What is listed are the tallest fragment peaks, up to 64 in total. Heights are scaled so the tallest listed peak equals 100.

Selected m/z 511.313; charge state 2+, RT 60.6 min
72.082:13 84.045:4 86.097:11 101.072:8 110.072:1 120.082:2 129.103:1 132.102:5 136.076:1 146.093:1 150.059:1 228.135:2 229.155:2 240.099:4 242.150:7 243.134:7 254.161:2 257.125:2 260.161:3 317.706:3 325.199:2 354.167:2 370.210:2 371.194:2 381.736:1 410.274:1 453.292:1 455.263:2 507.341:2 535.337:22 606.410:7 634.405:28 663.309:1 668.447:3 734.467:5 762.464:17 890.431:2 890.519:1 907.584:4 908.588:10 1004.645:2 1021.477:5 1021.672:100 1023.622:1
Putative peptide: RPAPLVQQL
Est. probability: 99%
Modifications: none; Chemical formula: C46H80N14O12; Matched intensity: 50%; Bond coverage: 6 of 8; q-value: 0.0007; Protein match: ATPase MORC2 (MORC2, Q9Y6X9); Position in protein: 687-695; Taxon: Homo sapiens; Order taken from the database: R1-P2, P4-L5
Ion assignments:
b6	634.405
b5	535.337
b7	762.464
imm V	72.082
imm L/I	86.097
imm Q	101.072
y2-H2O	242.150
a6	606.410
y2-NH3	243.134
y1	132.102
a7	734.467
imm Q-NH3	84.045
b6²⁺	317.706
y2	260.161
b2	254.161
y3-NH3	371.194
y3-H2O	370.210
b3	325.199
a5	507.341
b8	890.519
b7²⁺	381.736

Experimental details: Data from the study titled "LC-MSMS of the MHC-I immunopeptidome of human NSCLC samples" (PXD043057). The specimen is from Homo sapiens. Recorded for this sample: material: lung tumor tissue; clinical group: non-small cell lung carcinoma; extract: MHC class I immunoprecipitation (W6/32), eluted peptides. A protease was not used on the sample before the peptides were measured. Recorded on orbitrap.